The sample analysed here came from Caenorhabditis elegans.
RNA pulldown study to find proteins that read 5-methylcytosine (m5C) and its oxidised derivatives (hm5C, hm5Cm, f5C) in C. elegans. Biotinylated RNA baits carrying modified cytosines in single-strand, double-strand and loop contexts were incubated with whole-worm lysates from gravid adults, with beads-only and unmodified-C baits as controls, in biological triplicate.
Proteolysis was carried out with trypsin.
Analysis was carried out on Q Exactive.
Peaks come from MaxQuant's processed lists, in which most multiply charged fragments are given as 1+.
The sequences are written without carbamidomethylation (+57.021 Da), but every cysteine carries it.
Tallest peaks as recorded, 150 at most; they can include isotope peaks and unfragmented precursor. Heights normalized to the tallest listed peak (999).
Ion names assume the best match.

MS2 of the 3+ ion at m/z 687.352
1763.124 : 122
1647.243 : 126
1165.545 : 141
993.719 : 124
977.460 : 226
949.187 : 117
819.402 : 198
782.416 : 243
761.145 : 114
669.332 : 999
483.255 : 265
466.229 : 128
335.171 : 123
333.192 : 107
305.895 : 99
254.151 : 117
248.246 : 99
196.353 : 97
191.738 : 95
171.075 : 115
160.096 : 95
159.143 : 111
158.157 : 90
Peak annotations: b6 at 669.332, b6^2+ at 335.171, b7 +L at 782.416
Shortlist:
  NPTPMKLSTMIQLEEAEK 0.60
  other 0.40